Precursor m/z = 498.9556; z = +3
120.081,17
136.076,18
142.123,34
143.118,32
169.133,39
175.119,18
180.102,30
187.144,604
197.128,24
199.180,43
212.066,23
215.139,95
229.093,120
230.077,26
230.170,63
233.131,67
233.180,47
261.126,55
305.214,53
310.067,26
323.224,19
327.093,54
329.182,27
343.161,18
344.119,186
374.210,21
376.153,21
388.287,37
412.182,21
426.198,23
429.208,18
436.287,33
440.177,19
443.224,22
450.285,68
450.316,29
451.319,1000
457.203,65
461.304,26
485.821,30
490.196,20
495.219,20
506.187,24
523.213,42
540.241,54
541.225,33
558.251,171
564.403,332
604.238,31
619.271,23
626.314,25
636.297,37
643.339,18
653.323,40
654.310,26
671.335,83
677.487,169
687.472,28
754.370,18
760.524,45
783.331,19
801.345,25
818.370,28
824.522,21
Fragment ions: 451.319 -> y1, 187.144 -> a2, 564.403 -> y2, 344.119 -> int(NND), 558.251 -> b5, 677.487 -> y3, 229.093 -> int(NN), 215.139 -> b2, 671.335 -> b6, 233.131 -> int(IM[+15.9949]-CO), 457.203 -> int(LNND), 261.126 -> int(IM[+15.9949]), 540.241 -> b5-H2O, 305.214 -> whole tag, 760.524 -> y4-CH4SO, 653.323 -> b6-H2O, 541.225 -> b5-NH3, 818.370 -> b7, 329.182 -> b3, 654.310 -> b6-NH3, 230.077 -> int(ND), 801.345 -> b7-NH3, 197.128 -> b2-H2O, 426.198 -> b4-NH3, 443.224 -> b4, 374.210 -> int(IM[+15.9949]L), 376.153 -> int(DIM[+15.9949]), 824.522 -> y4, 490.196 -> int(NDIM[+15.9949]), 754.370 -> b7-CH4SO, 643.339 -> a6, 343.161 -> int(NDI)
Top hit: TLNNDIM[+15.9949]LIK[+304.2071] (prob. 99%)
Modified residues: oxidation on M7 and a TMTpro tag on K10
Monoisotopic mass: 1493.8448 Da
Mass error: +0.1 ppm
Bond coverage: 8 of 9
Observed mass: 1493.845 Da
Residues whose order the peaks leave open: T1-L2

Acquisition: Biological source: Homo sapiens. For digestion, trypsin was used. The fragmentation method was HCD, and the measurements were made on Orbitrap Exploris 480.